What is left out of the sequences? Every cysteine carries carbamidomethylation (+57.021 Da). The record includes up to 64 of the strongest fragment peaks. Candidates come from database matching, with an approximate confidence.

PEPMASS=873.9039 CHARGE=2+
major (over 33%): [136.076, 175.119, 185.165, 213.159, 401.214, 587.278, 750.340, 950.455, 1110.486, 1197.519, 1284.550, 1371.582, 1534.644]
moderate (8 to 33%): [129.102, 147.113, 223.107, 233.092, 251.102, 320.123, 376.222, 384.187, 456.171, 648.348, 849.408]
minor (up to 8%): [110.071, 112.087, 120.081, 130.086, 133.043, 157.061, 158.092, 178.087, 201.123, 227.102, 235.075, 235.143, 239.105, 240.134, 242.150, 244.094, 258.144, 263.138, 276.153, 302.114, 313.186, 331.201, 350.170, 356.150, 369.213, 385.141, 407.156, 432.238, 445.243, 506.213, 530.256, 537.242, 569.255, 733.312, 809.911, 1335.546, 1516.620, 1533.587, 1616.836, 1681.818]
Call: LVYSSSCTVYGEPER
Est. probability: 99%
Other contenders: none
Mods: only the fixed ones; Elemental formula: C75H115N19O27S; Calculated monoisotopic mass: 1745.7931 Da; Bond coverage: 12 of 14; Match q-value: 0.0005; Protein match: UDP-glucose 4-epimerase (LOC118277511, A0A9R0EYD9); Organism: Spodoptera frugiperda; Observed mass: 1745.793 Da
Annotated peaks: 175.119 -> y1 | 401.214 -> y3 | 530.256 -> y4 | 587.278 -> y5 | 750.340 -> y6 | 849.408 -> y7 | 950.455 -> y8 | 1110.486 -> y9 | 1197.519 -> y10 | 1284.550 -> y11 | 1371.582 -> y12 | 1534.644 -> y13 | 213.159 -> b2 | 376.222 -> b3 | 158.092 -> y1-NH3 | 384.187 -> y3-NH3 | 733.312 -> y6-NH3 | 445.243 -> b4-H2O | 185.165 -> a2 | 201.123 -> int(TV) | 223.107 -> int(YS-CO) | 227.102 -> int(EP) | 233.092 -> int(YS-H2O) | 235.143 -> int(VY-CO) | 251.102 -> int(YS) | 263.138 -> int(VY) | 350.170 -> int(VYS) | 112.087 -> immonium R-NH3 | 133.043 -> immonium C(cam) | 136.076 -> immonium Y

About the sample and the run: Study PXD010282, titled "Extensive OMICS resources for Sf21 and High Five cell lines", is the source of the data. Species in the dataset: Spodoptera frugiperda and Trichoplusia ni. Experimental condition: strain: Sf21; material: cells; extract: tryptic peptides, high pH reversed-phase prefractionated; method: MaxQuant Andromeda peak list, HCD FTMS. Cleavage enzyme: trypsin. Multiply charged fragments may be listed at their singly charged m/z, since the data were charge-deconvoluted.